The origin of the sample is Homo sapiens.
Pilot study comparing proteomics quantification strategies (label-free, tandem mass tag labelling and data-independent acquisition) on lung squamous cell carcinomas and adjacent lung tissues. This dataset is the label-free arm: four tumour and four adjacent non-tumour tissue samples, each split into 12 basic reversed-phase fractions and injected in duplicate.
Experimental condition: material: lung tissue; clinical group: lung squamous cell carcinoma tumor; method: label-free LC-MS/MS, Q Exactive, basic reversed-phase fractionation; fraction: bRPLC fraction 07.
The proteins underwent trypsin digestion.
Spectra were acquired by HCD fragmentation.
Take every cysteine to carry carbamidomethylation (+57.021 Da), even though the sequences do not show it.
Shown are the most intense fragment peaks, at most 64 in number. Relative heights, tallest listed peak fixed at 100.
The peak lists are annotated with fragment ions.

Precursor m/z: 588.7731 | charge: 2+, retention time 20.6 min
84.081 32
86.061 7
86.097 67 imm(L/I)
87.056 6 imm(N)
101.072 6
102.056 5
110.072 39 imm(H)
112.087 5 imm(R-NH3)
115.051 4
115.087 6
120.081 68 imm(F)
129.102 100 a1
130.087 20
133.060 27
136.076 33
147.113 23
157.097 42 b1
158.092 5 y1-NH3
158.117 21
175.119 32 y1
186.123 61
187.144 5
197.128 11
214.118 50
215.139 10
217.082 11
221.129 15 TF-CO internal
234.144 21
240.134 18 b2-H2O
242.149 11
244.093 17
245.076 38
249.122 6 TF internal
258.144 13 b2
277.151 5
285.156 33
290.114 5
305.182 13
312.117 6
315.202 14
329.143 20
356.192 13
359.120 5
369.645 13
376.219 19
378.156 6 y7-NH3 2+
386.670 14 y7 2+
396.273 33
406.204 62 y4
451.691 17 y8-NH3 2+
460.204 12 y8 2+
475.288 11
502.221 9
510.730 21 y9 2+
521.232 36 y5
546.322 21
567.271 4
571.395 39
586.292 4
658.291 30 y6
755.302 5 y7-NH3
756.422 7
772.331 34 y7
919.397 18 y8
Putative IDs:
- [Carbamyl]-LTFNHDGSSR [99%]
Mods: carbamylation on the N-terminus
Formula: C48H73N17O18
Calculated monoisotopic mass: 1175.5319 Da
Mass error: -0.3 ppm
Cleavages seen: 7 of 9
Source protein: 182 kDa tankyrase-1-binding protein (TNKS1BP1, Q9C0C2)
Residues: 187-196
Taxon: Homo sapiens
Order not fixed by the main ion series: G7-S9